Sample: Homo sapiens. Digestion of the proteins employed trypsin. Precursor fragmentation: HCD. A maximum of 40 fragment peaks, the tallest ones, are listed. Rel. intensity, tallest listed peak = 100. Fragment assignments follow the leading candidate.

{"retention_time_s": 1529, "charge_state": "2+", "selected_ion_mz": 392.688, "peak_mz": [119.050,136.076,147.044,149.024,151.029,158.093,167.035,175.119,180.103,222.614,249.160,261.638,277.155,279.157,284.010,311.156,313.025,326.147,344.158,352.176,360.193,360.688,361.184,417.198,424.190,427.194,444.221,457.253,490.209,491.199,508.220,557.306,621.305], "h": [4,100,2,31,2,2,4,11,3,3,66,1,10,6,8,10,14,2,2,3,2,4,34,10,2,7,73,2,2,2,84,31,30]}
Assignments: 175.119 -> y1+ +R, 361.184 -> y3+ +GE, 508.220 -> y4+ +M(+15.99), 621.305 -> y5+ +L, 311.156 -> y5++, 277.155 -> b2+ +YL, 424.190 -> b3+ +M(+15.99), 158.093 -> y1-NH3+, 344.158 -> y3-NH3+, 444.221 -> y4-CH4SO+, 490.209 -> y4-H2O+, 557.306 -> y5-CH4SO+, 279.157 -> y5-CH4SO++, 360.193 -> b3-CH4SO+, 249.160 -> a2+, 360.688 -> p-CH4SO++, 136.076 -> immonium Y
Putative IDs: {"YLM(+15.99)GER": 0.95}
Elemental formula: C33H53N9O11S | Calculated mass: 783.3585 Da | Bond coverage: 4 of 5 | Taxon: Homo sapiens